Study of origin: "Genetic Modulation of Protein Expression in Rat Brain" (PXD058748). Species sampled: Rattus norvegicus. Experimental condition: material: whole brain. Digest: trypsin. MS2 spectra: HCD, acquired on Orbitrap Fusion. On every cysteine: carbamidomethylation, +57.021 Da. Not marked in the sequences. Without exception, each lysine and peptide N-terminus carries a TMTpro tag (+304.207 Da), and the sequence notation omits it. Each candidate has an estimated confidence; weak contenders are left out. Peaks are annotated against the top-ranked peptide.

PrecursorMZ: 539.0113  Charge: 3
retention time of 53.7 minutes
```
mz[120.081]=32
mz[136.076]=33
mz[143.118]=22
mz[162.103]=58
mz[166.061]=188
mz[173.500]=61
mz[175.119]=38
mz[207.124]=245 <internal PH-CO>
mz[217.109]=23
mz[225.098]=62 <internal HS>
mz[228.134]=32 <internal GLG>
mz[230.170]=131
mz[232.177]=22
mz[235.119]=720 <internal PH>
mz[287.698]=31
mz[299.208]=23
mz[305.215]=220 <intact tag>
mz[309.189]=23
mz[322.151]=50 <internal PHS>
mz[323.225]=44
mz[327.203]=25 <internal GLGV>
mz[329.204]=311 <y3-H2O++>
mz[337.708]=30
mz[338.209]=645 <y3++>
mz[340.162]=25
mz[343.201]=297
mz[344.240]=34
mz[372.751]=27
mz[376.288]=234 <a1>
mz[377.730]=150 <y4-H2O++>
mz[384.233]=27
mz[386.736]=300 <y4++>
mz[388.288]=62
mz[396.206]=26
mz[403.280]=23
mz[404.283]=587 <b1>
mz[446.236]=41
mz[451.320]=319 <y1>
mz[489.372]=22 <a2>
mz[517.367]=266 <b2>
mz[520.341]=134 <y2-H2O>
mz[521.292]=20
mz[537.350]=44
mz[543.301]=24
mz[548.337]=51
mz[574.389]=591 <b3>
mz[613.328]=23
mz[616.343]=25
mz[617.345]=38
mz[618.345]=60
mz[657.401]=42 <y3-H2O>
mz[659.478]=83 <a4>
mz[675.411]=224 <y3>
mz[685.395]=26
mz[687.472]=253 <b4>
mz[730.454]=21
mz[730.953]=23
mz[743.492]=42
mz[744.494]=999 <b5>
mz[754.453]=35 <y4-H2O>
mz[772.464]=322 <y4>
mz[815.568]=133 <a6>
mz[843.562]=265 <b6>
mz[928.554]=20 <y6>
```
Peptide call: VIGLGVPHSK, firm, 99%
PTMs: only the fixed ones
Elemental formula: C62[13C]14H129N15[15N]4O18
Theoretical neutral mass: 1614.0114 Da
Precursor mass error: +0.4 ppm
Matched intensity: 81%